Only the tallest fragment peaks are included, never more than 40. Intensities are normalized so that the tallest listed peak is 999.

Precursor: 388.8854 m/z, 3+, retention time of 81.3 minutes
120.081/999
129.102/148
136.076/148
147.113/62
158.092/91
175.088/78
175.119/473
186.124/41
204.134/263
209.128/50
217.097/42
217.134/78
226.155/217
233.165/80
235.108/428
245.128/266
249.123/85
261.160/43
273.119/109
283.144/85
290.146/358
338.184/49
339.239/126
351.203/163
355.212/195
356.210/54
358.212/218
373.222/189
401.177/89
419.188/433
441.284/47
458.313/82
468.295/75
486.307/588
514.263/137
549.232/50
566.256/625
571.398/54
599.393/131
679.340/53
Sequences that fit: {"KPFIIFEDR": 0.99}
PTMs: none | Formula: C56H85N13O14 | Explained intensity: 74% | Order not fixed by the main ion series: K1-P2
Fragment matches: F immonium at 120.08, y1-NH3 at 158.09, y1 at 175.12, b2-NH3 at 209.13, int. PF-CO at 217.13, b2 at 226.16, int. FI-CO at 233.17, int. PF at 245.13, int. FI at 261.16, y2-NH3 at 273.12, y2 at 290.15, b3-H2O at 355.21, int. PFI at 358.21, b3 at 373.22, y3-H2O at 401.18, y3 at 419.19, a4 at 458.31, b4-H2O at 468.30, b4 at 486.31, y4-NH3 at 549.23, y4 at 566.26, a5 at 571.40, b5 at 599.39, y5 at 679.34

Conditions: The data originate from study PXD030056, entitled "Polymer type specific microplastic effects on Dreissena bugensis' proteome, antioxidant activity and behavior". The sample was obtained from Dreissena rostriformis bugensis. Sample details: material: digestive gland. Proteins were cut into peptides with trypsin. Acquisition instrument: Q Exactive HF-X.